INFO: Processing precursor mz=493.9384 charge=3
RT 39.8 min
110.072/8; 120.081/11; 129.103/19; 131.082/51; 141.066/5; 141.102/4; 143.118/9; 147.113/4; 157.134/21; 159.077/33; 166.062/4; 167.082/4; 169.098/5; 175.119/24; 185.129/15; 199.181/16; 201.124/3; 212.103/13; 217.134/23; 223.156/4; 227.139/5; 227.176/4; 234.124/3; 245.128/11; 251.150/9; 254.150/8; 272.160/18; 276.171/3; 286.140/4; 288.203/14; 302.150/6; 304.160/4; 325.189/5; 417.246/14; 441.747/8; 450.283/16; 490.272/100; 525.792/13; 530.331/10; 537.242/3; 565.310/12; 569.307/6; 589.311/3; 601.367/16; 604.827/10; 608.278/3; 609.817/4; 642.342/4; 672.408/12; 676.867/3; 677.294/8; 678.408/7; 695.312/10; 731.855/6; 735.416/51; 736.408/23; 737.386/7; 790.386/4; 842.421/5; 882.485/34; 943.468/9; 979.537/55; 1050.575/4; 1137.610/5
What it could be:
- NLH[Carbamidomethyl]DASIAAILER, very low, 20%
- NLHD[Carbamidomethyl]ASIAAILER, very low, 10%
Same sequence; the site is what is uncertain.
Ions assigned, taking the likeliest candidate: 110.072 -> immonium H, 175.119 -> y1, 304.160 -> y2, 417.246 -> y3, 530.331 -> y4, 537.242 -> b4, 601.367 -> y5, 608.278 -> b5, 672.408 -> y6, 677.294 -> b6-H2O, 695.312 -> b6, 790.386 -> b7-H2O

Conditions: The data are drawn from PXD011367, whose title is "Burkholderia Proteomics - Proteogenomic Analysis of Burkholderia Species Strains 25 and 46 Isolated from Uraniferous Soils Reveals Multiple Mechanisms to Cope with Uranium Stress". The sample material stems from Burkholderia sp. H5.7(2011). Conditions of this sample: strain: SRS-46; genome: SAMN08567954; material: cells; treatment: untreated (no uranium); dose: 0 µM uranium; time: 1 day; medium: 4 M medium with 0.04% yeast extract. The digest was prepared with trypsin. The experiment used Q Exactive as its mass spectrometer.